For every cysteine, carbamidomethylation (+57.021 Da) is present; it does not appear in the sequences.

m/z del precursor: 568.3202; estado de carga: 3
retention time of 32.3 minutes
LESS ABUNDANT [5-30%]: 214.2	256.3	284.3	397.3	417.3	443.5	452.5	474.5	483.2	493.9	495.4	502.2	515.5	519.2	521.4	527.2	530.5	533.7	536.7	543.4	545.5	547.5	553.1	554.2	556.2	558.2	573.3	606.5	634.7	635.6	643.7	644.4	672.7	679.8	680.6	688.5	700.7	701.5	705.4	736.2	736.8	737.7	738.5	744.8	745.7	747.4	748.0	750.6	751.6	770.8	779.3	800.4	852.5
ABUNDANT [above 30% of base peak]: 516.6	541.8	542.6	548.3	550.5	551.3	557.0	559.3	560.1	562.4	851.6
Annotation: 214.2 is b2, 417.3 is y5, 443.5 is y11-H2O++, 452.5 is y11++, 474.5 is b4, 530.5 is y13++ or y6, 536.7 is b12++, 562.4 is p-H2O+++, 573.3 is b5, 644.4 is b6, 688.5 is y8, 700.7 is b16++, 701.5 is b7, 750.6 is b17++, 800.4 is b8
ID: VNIFVAGVGTGGTLGGVGK (confidence 0.99)
Calculated mass: 1701.9414 Da
Mass error: -1.5 ppm
Intensity explained: 20%
Bond coverage: 11 of 18
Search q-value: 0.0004
Measured neutral mass: 1701.939 Da
Residues whose order the peaks leave open: V1-N2, I3-F4, G9-G11, T13-L14, G18-K19

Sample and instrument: Source organism: Eubacterium limosum. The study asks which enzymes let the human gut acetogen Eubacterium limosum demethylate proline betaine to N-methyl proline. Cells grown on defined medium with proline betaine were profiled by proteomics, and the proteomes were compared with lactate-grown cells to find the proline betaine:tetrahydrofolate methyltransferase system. Sample details: strain: ATCC 8486; material: cells; medium: defined medium with 50 mM proline betaine; treatment: growth substrate proline betaine. Digestion: trypsin. MS/MS acquired on Orbitrap Fusion. Fragment masses are of low resolution, good to about 0.5 m/z.